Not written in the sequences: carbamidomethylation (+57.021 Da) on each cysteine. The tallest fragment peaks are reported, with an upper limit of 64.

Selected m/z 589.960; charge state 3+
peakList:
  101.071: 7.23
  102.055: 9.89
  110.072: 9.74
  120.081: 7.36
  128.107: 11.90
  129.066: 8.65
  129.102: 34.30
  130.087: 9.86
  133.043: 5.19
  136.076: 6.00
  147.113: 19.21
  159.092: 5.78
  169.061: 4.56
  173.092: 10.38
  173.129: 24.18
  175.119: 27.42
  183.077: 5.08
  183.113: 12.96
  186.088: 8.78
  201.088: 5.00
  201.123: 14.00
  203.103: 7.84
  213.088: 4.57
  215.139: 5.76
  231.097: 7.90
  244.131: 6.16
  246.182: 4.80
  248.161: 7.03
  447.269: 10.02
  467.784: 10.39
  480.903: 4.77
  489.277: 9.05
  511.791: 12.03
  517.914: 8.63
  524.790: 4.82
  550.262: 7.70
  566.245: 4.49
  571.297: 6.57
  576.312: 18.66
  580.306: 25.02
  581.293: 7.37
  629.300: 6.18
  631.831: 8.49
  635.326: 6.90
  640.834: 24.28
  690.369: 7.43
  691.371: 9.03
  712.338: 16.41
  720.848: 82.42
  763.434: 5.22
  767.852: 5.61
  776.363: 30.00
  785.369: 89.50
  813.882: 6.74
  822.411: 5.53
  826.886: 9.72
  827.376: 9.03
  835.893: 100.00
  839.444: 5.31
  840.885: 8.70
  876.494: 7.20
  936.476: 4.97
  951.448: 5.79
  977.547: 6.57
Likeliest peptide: GQSGVIGGSGEGVNAHDVK (confidence 0.60)
Fragment matches:
ion	m/z
Imm-Q	101.071
Imm-E	102.055
Imm-H	110.072
y1-H2O	129.102
y1-NH3	130.087
y1	147.113
b2-NH3	169.061
b2	186.088
y2	246.182
b7-H2O	581.293
y8-NH3	822.411
y8	839.444
y9-NH3	951.448

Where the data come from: Organism of origin: Dreissena rostriformis bugensis. Quagga mussels (Dreissena bugensis) were exposed for nine days to microplastic particles of polyamide, polyethylene terephthalate, polystyrene or polylactic acid, or to ground mussel shell as a natural particle control. Behaviour, antioxidant enzyme activity and the digestive gland proteome were compared between exposure groups. Experimental condition: material: digestive gland. The protease here was trypsin. Instrument | Q Exactive HF-X.